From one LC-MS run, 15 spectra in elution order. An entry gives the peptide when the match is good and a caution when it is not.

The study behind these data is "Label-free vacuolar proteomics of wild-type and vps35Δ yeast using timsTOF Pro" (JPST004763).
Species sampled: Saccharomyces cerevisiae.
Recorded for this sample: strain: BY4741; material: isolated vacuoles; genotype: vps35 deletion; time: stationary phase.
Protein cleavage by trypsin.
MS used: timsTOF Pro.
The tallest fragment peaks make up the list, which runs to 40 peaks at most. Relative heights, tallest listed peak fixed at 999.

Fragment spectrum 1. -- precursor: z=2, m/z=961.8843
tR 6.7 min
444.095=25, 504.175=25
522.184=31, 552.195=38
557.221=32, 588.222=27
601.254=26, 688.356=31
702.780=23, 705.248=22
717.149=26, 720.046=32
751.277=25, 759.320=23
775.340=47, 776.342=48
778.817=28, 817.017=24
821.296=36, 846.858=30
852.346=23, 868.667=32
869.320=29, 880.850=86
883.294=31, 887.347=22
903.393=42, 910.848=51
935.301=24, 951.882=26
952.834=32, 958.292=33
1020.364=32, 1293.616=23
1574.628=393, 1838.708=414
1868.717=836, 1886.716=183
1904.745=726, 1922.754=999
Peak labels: no ion series assigned
Match: unknown
Neutral mass: 1921.754 Da

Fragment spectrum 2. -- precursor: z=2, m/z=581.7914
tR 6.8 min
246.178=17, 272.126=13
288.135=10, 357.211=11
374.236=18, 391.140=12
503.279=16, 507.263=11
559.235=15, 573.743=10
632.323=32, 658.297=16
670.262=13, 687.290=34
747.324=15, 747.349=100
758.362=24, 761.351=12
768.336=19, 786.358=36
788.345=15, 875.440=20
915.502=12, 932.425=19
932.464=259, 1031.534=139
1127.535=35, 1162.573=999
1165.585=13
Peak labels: no ion series assigned
Match: no confident match
Neutral mass: 1161.568 Da

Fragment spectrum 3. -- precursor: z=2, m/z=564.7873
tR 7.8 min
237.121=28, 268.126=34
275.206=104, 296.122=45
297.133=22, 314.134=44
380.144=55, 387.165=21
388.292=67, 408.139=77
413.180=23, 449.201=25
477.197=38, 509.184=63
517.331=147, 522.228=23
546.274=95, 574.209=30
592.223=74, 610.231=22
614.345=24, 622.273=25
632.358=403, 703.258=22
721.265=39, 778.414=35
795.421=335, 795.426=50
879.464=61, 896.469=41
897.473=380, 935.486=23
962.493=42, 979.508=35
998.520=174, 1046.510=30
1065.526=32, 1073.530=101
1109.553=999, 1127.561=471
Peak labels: no ion series assigned
Match: unassigned
Neutral mass: 1127.560 Da

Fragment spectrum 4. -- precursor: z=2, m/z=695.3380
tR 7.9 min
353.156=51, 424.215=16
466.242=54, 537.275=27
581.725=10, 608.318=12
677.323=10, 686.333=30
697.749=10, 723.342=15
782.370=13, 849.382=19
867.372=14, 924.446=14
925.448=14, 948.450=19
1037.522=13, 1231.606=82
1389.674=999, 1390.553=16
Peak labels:
1037.522: y8
353.156: b3 +THN
723.342: b6 +EQI
686.333: prec-H2O++
1389.674: prec
Match: THNEQINDKYK
Assignment confidence: 50%
Neutral mass: 1388.661 Da

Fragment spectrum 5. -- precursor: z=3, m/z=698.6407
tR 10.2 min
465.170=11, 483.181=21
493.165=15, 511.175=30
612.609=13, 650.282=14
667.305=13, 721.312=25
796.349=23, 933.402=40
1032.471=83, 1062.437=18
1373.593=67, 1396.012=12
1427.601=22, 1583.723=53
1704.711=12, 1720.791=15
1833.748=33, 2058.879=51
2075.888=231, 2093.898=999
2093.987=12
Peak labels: no ion series assigned
Match: not identified
Neutral mass: 2092.900 Da

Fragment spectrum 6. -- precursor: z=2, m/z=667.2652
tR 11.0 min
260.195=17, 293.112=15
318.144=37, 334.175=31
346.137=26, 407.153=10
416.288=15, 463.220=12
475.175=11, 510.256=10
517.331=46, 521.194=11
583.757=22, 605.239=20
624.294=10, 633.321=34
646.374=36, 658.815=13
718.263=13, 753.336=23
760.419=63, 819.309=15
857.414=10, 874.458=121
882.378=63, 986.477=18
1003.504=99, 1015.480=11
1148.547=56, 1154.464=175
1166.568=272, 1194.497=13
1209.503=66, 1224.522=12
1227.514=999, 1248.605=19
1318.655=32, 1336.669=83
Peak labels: no ion series assigned
Match: unknown
Neutral mass: 1332.516 Da

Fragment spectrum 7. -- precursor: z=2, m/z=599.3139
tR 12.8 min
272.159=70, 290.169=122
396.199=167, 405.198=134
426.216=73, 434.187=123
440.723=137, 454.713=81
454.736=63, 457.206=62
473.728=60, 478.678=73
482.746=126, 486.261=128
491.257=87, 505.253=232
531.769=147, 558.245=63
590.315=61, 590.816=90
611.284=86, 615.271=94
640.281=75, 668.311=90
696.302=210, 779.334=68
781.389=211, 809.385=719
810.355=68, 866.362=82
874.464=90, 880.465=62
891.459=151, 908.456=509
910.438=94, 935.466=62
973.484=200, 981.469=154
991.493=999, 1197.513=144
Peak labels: no ion series assigned
Match: unknown
Neutral mass: 1196.613 Da

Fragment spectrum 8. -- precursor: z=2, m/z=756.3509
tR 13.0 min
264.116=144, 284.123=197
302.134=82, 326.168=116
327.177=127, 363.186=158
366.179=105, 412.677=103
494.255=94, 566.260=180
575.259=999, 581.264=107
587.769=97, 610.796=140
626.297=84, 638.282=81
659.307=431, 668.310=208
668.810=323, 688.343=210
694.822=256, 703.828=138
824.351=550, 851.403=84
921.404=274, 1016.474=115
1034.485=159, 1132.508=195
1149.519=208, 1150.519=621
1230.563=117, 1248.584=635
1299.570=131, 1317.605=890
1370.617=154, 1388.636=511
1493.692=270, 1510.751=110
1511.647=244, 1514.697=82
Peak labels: no ion series assigned
Match: unidentified
Neutral mass: 1510.687 Da

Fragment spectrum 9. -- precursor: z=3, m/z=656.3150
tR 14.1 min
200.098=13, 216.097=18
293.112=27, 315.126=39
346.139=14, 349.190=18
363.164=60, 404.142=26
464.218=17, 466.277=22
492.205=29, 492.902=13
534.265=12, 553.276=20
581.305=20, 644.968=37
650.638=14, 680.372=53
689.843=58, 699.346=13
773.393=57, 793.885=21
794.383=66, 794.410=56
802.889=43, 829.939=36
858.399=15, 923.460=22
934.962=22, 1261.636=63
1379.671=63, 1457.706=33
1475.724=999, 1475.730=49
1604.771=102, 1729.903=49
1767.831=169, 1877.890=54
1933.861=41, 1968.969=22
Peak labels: no ion series assigned
Match: unidentified
Neutral mass: 1965.923 Da

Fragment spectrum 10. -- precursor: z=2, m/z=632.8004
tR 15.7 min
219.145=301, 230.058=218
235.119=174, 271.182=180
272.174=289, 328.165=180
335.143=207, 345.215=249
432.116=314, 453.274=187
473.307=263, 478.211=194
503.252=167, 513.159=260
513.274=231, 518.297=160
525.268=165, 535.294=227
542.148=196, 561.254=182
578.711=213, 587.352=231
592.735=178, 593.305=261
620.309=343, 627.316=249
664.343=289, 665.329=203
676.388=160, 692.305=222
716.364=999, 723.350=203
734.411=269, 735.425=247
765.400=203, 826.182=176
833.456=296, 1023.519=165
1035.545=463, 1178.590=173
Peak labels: no ion series assigned
Match: unassigned
Neutral mass: 1263.586 Da

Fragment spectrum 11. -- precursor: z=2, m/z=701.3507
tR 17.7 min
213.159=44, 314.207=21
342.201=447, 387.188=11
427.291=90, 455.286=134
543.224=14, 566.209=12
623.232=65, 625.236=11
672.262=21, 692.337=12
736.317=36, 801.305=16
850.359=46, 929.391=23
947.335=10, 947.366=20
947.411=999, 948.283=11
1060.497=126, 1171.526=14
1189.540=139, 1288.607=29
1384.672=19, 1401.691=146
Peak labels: no ion series assigned
Match: not identified
Neutral mass: 1400.687 Da

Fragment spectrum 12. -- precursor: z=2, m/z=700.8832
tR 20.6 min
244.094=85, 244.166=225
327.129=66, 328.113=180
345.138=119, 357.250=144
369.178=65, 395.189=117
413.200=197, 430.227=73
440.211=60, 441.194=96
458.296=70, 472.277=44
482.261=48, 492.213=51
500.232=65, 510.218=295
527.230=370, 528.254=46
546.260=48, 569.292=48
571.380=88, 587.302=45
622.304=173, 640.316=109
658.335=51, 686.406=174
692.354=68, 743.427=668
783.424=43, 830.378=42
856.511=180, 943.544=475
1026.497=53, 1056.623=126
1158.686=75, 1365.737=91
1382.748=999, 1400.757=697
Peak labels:
244.166: y2 +PK
357.250: y3 +L
458.296: y4 +T
1056.623: y9
345.138: b3 +ESQ
783.424: y7-NH3
327.129: b3-H2O
328.113: b3-NH3
Match: ESQKKDINTLPK
Assignment confidence: 60%
Neutral mass: 1399.752 Da

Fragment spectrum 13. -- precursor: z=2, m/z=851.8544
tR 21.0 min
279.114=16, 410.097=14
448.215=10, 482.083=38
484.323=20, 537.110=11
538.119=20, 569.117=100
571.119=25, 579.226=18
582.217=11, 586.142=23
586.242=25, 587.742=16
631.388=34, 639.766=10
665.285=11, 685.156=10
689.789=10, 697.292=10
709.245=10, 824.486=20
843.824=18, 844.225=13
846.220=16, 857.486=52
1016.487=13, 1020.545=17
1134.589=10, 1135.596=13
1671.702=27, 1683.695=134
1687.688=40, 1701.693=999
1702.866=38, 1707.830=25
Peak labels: no ion series assigned
Match: unknown
Neutral mass: 1701.694 Da

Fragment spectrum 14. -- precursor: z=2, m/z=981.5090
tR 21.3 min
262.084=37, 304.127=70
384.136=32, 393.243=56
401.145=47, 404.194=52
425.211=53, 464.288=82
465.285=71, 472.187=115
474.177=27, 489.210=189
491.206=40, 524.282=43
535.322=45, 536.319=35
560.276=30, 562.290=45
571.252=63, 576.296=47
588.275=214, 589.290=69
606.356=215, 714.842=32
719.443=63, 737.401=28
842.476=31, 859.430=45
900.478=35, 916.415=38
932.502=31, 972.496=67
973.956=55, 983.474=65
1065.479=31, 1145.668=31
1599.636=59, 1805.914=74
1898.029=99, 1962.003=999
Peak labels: no ion series assigned
Match: unassigned
Neutral mass: 1961.003 Da

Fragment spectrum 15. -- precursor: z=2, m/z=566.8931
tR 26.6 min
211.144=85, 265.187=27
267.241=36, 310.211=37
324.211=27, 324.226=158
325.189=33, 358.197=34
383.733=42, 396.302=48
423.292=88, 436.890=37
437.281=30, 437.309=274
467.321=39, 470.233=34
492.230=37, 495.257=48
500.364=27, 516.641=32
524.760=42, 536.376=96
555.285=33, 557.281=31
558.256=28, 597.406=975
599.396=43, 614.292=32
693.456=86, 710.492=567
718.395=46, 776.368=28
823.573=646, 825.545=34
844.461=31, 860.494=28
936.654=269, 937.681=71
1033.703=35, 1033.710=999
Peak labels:
597.406: y5
710.492: y6 +L
823.573: y7 +I
936.654: y8 +L
1033.710: y9 +P
310.211: b3 +VPL
423.292: b4 +I
536.376: b5 +L
693.456: y6-NH3
211.144: int. PL
324.226: int. PLI
437.309: int. PLIL
Match: VPLILPLIVR
Assignment confidence: 95%
Explained intensity: 81% | Taxon: Saccharomyces cerevisiae | Neutral mass: 1131.772 Da